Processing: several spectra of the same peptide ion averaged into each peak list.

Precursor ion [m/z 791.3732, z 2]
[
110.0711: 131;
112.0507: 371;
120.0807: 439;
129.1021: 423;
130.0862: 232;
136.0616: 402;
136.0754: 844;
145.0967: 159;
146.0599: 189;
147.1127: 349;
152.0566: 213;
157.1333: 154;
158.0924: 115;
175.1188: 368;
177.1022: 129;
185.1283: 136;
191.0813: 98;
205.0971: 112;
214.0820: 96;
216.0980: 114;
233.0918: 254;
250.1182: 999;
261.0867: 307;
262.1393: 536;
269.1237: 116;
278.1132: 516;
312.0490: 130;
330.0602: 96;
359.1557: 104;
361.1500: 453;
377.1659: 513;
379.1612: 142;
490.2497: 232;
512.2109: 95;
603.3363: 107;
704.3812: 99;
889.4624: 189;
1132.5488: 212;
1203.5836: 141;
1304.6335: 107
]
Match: NYTAGGEGGATLIN(deam)DK
Estimated confidence: 99%
Elemental formula: C66H104N18O27 | Matched intensity: 62% | Organism: Escherichia coli
Assignments:
[
110.0711: 131 "?";
112.0507: 371 "?";
120.0807: 439 "?";
129.1021: 423 "y1-H2O";
130.0862: 232 "y1-NH3";
136.0616: 402 "?";
136.0754: 844 "immonium Y";
145.0967: 159 "?";
146.0599: 189 "?";
147.1127: 349 "y1";
152.0566: 213 "?";
157.1333: 154 "?";
158.0924: 115 "?";
175.1188: 368 "?";
177.1022: 129 "?";
185.1283: 136 "?";
191.0813: 98 "?";
205.0971: 112 "?";
214.0820: 96 "?";
216.0980: 114 "?";
233.0918: 254 "?";
250.1182: 999 "a2";
261.0867: 307 "b2-NH3";
262.1393: 536 "y2";
269.1237: 116 "?";
278.1132: 516 "b2";
312.0490: 130 "?";
330.0602: 96 "?";
359.1557: 104 "y3-H2O";
361.1500: 453 "b3-H2O";
377.1659: 513 "y3";
379.1612: 142 "b3";
490.2497: 232 "y4";
512.2109: 95 "?";
603.3363: 107 "y5";
704.3812: 99 "y6";
889.4624: 189 "y9";
1132.5488: 212 "y12";
1203.5836: 141 "y13";
1304.6335: 107 "y14"
]

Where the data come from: The analysed material came from Escherichia coli. MS2 fragmentation method: HCD.